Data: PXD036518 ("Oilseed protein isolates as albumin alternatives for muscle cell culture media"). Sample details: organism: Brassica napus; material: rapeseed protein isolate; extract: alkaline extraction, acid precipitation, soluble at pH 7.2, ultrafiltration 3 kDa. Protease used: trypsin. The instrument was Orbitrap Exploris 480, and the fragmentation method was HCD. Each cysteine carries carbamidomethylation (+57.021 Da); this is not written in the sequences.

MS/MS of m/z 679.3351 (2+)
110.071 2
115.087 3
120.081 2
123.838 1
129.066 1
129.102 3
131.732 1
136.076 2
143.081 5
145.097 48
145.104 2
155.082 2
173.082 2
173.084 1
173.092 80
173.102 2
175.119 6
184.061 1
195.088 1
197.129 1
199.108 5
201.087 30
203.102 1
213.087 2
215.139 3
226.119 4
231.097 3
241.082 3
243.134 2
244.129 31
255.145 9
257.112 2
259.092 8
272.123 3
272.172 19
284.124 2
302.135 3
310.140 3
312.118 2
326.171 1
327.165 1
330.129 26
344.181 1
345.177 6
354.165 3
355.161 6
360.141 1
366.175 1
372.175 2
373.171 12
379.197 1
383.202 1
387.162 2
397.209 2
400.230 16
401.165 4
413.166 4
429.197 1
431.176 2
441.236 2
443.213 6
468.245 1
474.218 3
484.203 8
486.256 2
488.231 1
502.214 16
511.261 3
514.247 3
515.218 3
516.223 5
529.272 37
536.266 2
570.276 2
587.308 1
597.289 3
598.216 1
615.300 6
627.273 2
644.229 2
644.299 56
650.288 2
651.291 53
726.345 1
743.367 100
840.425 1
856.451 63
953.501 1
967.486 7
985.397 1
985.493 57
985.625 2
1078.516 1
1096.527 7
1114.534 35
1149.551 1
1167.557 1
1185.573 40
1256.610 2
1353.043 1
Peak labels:
| m/z | ion |
|---|---|
| 175.119 | y1 |
| 272.172 | y2 |
| 400.230 | y3 |
| 529.272 | y4 |
| 644.299 | y5 |
| 743.367 | y6 |
| 856.451 | y7 |
| 985.493 | y8 |
| 1114.534 | y9 |
| 1185.573 | y10 |
| 1256.610 | y11 |
| 173.092 | b2 |
| 244.129 | b3 |
| 373.171 | b4 |
| 502.214 | b5 |
| 615.300 | b6 |
| 255.145 | y2-NH3 |
| 383.202 | y3-NH3 |
| 511.261 | y4-H2O |
| 627.273 | y5-NH3 |
| 726.345 | y6-NH3 |
| 967.486 | y8-H2O |
| 1096.527 | y9-H2O |
| 1167.557 | y10-H2O |
| 155.082 | b2-H2O |
| 226.119 | b3-H2O |
| 355.161 | b4-H2O |
| 484.203 | b5-H2O |
| 597.289 | b6-H2O |
| 145.097 | a2 |
| 345.177 | a4 |
| 474.218 | a5 |
| 115.087 | internal-AA-CO |
| 143.081 | internal-AA |
| 201.087 | internal-AE |
| 215.139 | internal-EI-CO |
| 231.097 | internal-EE-CO |
| 241.082 | internal-EE-H2O |
| 243.134 | internal-EI |
| 259.092 | internal-EE |
| 272.123 | internal-AAE |
| 312.118 | internal-AEE-H2O |
| 330.129 | internal-AEE |
| 354.165 | internal-EEI-H2O |
| 372.175 | internal-EEI |
| 401.165 | internal-AAEE |
| 443.213 | internal-AEEI |
Proposed peptides:
1. TAAEEIVDEQPR (very strong, 99%)
Error: +2.6 ppm
Bond coverage: 11 of 11
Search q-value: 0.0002
Residues whose order the peaks leave open: none